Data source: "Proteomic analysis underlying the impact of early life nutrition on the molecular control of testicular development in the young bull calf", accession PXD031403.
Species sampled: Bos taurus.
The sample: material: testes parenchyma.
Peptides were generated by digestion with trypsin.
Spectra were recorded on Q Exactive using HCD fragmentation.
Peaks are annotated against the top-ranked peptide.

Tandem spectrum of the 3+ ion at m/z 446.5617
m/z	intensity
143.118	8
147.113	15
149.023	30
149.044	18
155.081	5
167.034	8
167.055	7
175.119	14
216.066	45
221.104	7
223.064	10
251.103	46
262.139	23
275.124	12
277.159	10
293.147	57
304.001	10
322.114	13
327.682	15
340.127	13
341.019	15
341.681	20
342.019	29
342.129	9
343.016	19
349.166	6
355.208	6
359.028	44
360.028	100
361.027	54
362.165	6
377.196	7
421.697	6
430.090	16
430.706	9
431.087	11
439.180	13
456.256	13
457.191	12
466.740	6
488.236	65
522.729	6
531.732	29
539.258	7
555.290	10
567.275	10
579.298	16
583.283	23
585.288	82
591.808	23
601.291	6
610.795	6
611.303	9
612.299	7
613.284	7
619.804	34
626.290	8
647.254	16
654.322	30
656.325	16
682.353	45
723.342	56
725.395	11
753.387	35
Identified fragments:
147.113: y1 +K
262.139: y2 +D
488.236: y4 +PE
585.288: y5 +P
293.147: y5++
656.325: y6 +A
619.804: y11++
456.256: b4
277.159: b5++ +P
682.353: b6 +E
341.681: b6++
753.387: b7 +A
377.196: b7++
567.275: y5-H2O
610.795: y11-H2O++
143.118: a2
725.395: a7
342.129: internal-PED
439.180: internal-PPED
Best candidate: VAREPEAPPEDK
Chance of being right: 99%
Modifications: none
Theoretical neutral mass: 1336.6623 Da
Share of listed intensity explained: 36%
Precursor neutral mass: 1336.663 Da